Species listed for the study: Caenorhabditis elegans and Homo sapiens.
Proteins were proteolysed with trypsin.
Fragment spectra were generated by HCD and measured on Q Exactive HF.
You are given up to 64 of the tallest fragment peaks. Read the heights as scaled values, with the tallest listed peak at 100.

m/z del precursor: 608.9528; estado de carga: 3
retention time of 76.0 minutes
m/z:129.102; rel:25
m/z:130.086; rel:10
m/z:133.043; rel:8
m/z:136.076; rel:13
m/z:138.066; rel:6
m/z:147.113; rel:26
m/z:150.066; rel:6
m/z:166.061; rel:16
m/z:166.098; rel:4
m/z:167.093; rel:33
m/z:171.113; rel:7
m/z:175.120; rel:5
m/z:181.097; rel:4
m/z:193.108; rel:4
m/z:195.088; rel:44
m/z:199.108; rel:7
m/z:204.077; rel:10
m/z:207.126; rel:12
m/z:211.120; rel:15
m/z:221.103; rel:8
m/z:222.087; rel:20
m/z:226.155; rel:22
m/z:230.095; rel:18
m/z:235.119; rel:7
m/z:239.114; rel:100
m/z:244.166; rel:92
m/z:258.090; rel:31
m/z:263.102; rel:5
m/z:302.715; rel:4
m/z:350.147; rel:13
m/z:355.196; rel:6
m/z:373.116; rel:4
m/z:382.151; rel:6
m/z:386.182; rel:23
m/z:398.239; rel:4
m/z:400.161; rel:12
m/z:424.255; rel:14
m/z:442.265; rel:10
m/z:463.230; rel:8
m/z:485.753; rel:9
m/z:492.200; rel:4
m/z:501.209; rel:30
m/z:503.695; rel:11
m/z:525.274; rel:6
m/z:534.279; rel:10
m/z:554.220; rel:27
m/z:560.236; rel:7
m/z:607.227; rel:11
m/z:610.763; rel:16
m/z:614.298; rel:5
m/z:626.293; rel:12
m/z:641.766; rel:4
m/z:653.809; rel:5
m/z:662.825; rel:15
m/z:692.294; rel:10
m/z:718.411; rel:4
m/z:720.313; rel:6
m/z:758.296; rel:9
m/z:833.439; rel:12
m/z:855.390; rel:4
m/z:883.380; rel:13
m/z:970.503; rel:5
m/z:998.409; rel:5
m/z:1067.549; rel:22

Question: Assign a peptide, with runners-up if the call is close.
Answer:
1) THFDPC[+57.0215]PHDLYPTPK, almost certain, 99%

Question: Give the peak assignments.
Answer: 129.102: y1-H2O | 130.086: y1-NH3 | 133.043: C(cam) immonium | 136.076: Y immonium | 147.113: y1 | 171.113: int(PT-CO) | 181.097: int(PT-H2O) | 199.108: int(PT) | 207.126: int(PH-CO) | 211.120: a2 | 221.103: b2-H2O | 226.155: y2-H2O | 230.095: int(PC[+57.0215]-CO) | 235.119: int(PH) | 239.114: b2 | 244.166: y2 | 258.090: int(PC[+57.0215]) | 263.102: int(FD) | 350.147: int(PHD) | 373.116: int(DPC[+57.0215]) | 386.182: b3 | 400.161: int(HFD) | 424.255: y4-H2O | 442.265: y4 | 463.230: int(PHDL) | 485.753: y8++ | 492.200: int(PC[+57.0215]PH) | 501.209: b4 | 525.274: y9-H2O++ | 534.279: y9++ | 554.220: b9++ | 607.227: int(PC[+57.0215]PHD) | 610.763: b10++ | 614.298: y10++ | 626.293: int(PHDLY) | 653.809: y11-H2O++ | 662.825: y11++ | 692.294: b11++ | 718.411: y6 | 720.313: int(PC[+57.0215]PHDL) | 758.296: b6 | 833.439: y7 | 970.503: y8 | 1067.549: y9

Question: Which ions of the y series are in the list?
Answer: y1, y2, y4, y6, y7, y8, y9, y10 and y11.

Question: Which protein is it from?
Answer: Cathepsin B-like cysteine proteinase 6 (cpr-6, P43510, Caenorhabditis elegans), residues 218 to 232.

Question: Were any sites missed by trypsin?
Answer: There are none.